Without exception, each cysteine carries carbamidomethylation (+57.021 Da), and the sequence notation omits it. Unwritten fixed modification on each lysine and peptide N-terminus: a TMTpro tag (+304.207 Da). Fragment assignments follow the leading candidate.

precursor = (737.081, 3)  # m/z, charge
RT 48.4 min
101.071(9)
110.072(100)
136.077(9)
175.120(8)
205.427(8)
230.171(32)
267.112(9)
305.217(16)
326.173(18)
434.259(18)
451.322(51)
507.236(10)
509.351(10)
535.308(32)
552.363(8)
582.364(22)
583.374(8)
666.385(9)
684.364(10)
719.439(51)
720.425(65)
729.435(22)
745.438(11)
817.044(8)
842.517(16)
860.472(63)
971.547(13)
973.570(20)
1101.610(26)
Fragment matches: 451.322: y1; 582.364: y2; 729.435: y3; 842.517: y4; 434.259: b1; 535.308: b2; 745.438: b4; 860.472: b5; 1101.610: b7; 684.364: b9(2+); 666.385: y8-H2O(2+); 267.112: int. HE; 326.173: int. PLD; 101.071: imm Q; 110.072: imm H; 305.217: whole tag
Matches: {"ETPLDLQHELFMK": "99%"}
Mods: only the fixed ones
Chemical formula: C88[13C]14H163N19[15N]4O28S
Share of listed intensity explained: 63%
Cleavages seen: 9 of 12
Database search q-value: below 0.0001
Protein's organism: Mus musculus
Precursor neutral mass: 2208.221 Da

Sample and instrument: The material is from Mus musculus. Recorded for this sample: material: medial prefrontal cortex. Protein cleavage by trypsin. Instrument of acquisition: Orbitrap Fusion Lumos.